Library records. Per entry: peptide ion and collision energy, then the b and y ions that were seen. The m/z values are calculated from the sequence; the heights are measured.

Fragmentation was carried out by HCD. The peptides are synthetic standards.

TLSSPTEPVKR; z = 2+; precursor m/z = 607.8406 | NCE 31
1000.542 | 999 "y9" / 826.478 | 791 "y7" / 413.743 | 495 "y7²⁺" / 215.139 | 446 "b2" /
500.775 | 282 "y9²⁺" / 913.510 | 276 "y8" / 457.259 | 236 "y8²⁺" / 499.335 | 208 "y4" /
175.119 | 121 "y1" / 729.425 | 101 "y6" / 302.171 | 88 "b3" / 557.317 | 86 "y10²⁺" /
628.378 | 63 "y5"

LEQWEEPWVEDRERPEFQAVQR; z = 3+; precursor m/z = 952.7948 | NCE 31
708.379 | 999 "y11²⁺" / 1021.514 | 460 "y16²⁺" / 175.119 | 352 "y1" / 371.193 | 350 "b3" /
243.134 | 209 "b2" / 765.892 | 204 "y12²⁺" / 974.505 | 200 "y8" / 941.940 | 197 "b14²⁺" /
1341.633 | 167 "b21²⁺" / 565.807 | 145 "y9²⁺" / 1243.596 | 144 "y19²⁺" / 748.410 | 135 "y6" /
686.314 | 115 "b5" / 1277.604 | 114 "b20²⁺" / 1150.556 | 108 "y18²⁺" / 1086.035 | 93 "y17²⁺" /
1054.987 | 85 "b16²⁺" / 815.357 | 78 "b6" / 630.328 | 69 "y10²⁺" / 879.948 | 59 "y14²⁺"

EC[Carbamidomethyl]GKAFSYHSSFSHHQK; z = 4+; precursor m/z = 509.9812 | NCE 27
583.281 | 999 "y15³⁺" / 547.760 | 898 "y9²⁺" / 479.230 | 858 "y8²⁺" / 630.937 | 784 "b16³⁺" /
365.509 | 639 "y9³⁺" / 497.897 | 423 "y12³⁺" / 781.860 | 386 "y13²⁺" / 147.113 | 348 "y1" /
636.625 | 320 "y16³⁺" / 290.081 | 319 "b2" / 672.808 | 283 "y11²⁺" / 412.230 | 279 "y3" /
629.292 | 277 "y10²⁺" / 521.576 | 245 "y13³⁺" / 419.863 | 215 "y10³⁺" / 448.874 | 165 "y11³⁺" /
275.171 | 150 "y2" / 564.274 | 124 "y14³⁺" / 435.714 | 123 "y7²⁺" / 549.289 | 110 "y4" /
813.344 | 109 "b14²⁺" / 475.197 | 91 "b4" / 870.422 | 89 "y7"

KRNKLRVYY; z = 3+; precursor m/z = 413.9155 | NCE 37
182.081 | 999 "y1" / 398.767 | 897 "b6²⁺" / 713.398 | 418 "y5" / 600.314 | 415 "y4" /
399.246 | 406 "b3" / 448.301 | 305 "b7²⁺" / 529.833 | 175 "b8²⁺" / 556.322 | 163 "y8²⁺" /
640.425 | 148 "b5" / 345.145 | 136 "y2" / 527.341 | 115 "b4" / 320.716 | 100 "b5²⁺" /
285.203 | 97 "b2"

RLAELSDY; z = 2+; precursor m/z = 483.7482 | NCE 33
785.415 | 999 "b7" / 470.272 | 730 "b4" / 182.081 | 729 "y1" / 670.388 | 341 "b6" /
583.356 | 338 "b5" / 297.108 | 288 "y2" / 341.230 | 92 "b3" / 270.192 | 19 "b2" /
384.140 | 17 "y3" / 335.698 | 15 "b6²⁺" / 235.640 | 9 "b4²⁺"

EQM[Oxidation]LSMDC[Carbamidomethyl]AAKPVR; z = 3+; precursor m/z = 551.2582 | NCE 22
567.773 | 999 "y10²⁺" / 524.257 | 455 "y9²⁺" / 624.315 | 371 "y11²⁺" / 697.833 | 224 "y12²⁺" /
458.737 | 92 "y8²⁺" / 258.108 | 39 "b2" / 401.224 | 36 "y7²⁺" / 371.240 | 19 "y3" /
405.144 | 16 "b3" / 570.372 | 6 "y5" / 175.119 | 5 "y1" / 499.335 | 5 "y4" /
321.208 | 3 "y6²⁺" / 801.440 | 3 "y7" / 250.171 | 3 "y4²⁺" / 285.690 | 3 "y5²⁺" /
916.467 | 2 "y8" / 641.409 | 2 "y6" / 851.327 | 2 "b7" / 605.260 | 1 "b5" /
1134.539 | 1 "y10"

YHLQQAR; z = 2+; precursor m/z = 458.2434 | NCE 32
615.357 | 999 "y5" / 376.712 | 624 "y6²⁺" / 301.130 | 582 "b2" / 502.273 | 373 "y4" /
414.214 | 103 "b3" / 175.119 | 75 "y1" / 374.215 | 69 "y3" / 752.416 | 47 "y6" /
246.156 | 21 "y2" / 542.272 | 9 "b4" / 670.331 | 4 "b5"